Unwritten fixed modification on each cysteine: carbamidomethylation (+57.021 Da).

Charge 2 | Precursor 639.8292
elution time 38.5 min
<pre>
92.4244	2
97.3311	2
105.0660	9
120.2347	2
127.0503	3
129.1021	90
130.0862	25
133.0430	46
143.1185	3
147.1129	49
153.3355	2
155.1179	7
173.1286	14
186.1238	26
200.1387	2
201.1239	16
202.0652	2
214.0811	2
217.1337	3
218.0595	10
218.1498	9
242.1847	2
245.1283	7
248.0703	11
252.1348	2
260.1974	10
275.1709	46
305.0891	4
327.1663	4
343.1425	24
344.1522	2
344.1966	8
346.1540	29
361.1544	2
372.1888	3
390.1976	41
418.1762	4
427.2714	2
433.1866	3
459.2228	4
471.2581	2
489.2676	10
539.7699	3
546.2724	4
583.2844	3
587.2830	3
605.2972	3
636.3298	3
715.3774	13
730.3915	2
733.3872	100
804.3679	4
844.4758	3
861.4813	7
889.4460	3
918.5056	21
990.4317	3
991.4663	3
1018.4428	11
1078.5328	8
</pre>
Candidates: {"LSCGKPFVN[Deamidated]GAK": "99%"}
Bond coverage: 11 of 11; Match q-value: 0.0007; Organism: Helicobacter pylori; Order not shown by the fragments: none
Peak labels: {"129.1021": "y1-18", "130.0862": "y1-17", "133.0430": "Imm-C(cam)", "147.1129": "y1", "173.1286": "a2", "186.1238": "int(GK)", "200.1387": "y2-18", "201.1239": "b2", "217.1337": "int(PF-28)", "218.0595": "int(CG)", "218.1498": "y2", "245.1283": "int(PF)", "248.0703": "int(SC)", "275.1709": "y3", "305.0891": "int(SCG)", "343.1425": "b3-18", "344.1966": "int(PFV)", "346.1540": "int(CGK)", "361.1544": "b3", "372.1888": "y4-18", "390.1976": "y4", "418.1762": "b4", "433.1866": "int(SCGK)", "459.2228": "int(PFVN[Deamidated])", "489.2676": "y5", "539.7699": "y10^2", "546.2724": "b5", "583.2844": "y11^2", "587.2830": "int(PFVN[Deamidated]GA)", "636.3298": "y6", "733.3872": "y7", "861.4813": "y8", "918.5056": "y9", "1078.5328": "y10"}

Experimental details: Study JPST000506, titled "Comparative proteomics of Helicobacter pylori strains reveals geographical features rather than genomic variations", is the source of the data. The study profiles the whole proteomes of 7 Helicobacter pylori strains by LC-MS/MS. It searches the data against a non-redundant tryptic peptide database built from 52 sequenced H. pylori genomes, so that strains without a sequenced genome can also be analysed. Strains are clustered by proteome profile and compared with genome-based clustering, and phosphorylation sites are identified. Sample details: organism: Helicobacter pylori. Enzymatic digestion was performed using trypsin.